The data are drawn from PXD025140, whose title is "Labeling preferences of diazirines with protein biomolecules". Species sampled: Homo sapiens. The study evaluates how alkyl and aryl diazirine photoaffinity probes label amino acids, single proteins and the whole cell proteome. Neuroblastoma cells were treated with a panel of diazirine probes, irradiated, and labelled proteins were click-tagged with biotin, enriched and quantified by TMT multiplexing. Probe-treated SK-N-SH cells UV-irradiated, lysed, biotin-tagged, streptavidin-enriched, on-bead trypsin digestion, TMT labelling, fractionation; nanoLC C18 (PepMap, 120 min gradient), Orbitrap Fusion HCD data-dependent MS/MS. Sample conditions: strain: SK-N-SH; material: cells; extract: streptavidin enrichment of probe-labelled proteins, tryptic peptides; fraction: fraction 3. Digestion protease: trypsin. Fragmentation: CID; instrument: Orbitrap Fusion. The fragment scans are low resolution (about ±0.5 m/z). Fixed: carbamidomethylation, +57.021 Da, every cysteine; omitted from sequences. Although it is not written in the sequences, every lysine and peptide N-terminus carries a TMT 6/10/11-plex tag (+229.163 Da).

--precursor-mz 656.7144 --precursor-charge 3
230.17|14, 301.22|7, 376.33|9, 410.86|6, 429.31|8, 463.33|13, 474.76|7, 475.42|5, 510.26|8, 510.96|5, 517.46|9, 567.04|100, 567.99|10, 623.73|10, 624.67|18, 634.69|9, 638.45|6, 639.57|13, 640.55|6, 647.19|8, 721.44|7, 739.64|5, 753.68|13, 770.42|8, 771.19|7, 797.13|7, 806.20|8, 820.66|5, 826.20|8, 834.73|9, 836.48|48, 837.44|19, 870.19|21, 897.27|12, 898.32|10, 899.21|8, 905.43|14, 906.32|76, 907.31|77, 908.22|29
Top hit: AQYEDIAQKSK
Confidence: confident, 99%
Other candidates: none
Bond coverage: 8 of 10; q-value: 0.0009; Order not fixed by the main ion series: Y3-E4, A7-Q8
Peaks accounted for: 567.04 y6++; 836.48 b5+; 837.44 b5+ isotope; 624.67 y7++; 463.33 y2+; 753.68 b9++; 834.73 y10++; 376.33 y1+; 770.42 y9++; 429.31 b2+; 510.26 y5++; 721.44 b4+; 797.13 b10++; 301.22 b1+; 820.66 y3+